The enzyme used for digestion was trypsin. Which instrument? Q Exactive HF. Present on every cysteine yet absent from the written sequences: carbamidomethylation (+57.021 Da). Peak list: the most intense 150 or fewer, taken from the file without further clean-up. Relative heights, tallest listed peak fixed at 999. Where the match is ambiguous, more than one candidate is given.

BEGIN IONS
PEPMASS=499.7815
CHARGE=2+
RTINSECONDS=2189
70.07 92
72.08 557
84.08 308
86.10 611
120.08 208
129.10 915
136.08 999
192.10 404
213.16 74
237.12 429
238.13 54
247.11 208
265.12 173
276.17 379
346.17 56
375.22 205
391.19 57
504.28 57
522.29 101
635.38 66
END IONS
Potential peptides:
- YTVIFKDL: 99%
Molecular formula: C49H75N9O13 | Share of listed intensity explained: 75% | Bond coverage: 4 of 7 | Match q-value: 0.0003 | From protein: Venom protein (A0A646QCV0) | Order not shown by the fragments: Y1-T2, K6-L8
Peak assignments: 136.08 immonium Y, 86.10 immonium L/I, 72.08 immonium V, 237.12 a2+, 276.17 int FK, 84.08 immonium K-NH3, 120.08 immonium F, 247.11 b2-H2O+, 375.22 y3+, 265.12 b2+, 522.29 y4+, 213.16 int VI, 635.38 y5+, 504.28 y4-H2O+, 346.17 b3-H2O+, 238.13 a2+ 13C